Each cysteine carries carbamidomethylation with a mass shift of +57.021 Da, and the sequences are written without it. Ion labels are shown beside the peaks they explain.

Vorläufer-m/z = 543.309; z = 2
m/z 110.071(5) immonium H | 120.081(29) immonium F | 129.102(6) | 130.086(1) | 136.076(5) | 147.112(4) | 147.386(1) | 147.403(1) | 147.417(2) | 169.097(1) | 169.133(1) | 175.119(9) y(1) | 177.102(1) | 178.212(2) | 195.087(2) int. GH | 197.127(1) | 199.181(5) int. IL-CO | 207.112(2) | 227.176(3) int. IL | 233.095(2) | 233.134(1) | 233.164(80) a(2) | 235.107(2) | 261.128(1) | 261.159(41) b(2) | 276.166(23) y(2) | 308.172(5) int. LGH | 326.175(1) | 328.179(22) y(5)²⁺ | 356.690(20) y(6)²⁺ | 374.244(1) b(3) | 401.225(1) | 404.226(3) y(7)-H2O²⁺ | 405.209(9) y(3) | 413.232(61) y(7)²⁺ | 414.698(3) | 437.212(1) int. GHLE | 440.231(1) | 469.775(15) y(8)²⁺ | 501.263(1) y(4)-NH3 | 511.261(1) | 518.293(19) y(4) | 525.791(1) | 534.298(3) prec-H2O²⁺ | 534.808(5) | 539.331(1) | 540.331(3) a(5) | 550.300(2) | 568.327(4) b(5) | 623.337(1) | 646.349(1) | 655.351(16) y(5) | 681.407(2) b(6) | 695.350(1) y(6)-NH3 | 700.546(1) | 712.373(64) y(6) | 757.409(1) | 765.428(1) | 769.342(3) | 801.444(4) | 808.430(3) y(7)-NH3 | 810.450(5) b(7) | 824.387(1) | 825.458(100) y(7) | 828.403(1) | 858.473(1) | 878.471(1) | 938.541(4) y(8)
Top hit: FILGHLETR (prob. 0.99)
PTMs: none
Theoretical neutral mass: 1084.6029 Da
Peptide ends: one end was not made by the enzyme
Residues the ladder does not order: none

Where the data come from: Sample conditions: run type: standard; material: synthetic tryptic peptide pool. The fragmentation method was HCD, and the measurements were made on Orbitrap Fusion ETD. Origin: chemical peptide synthesis.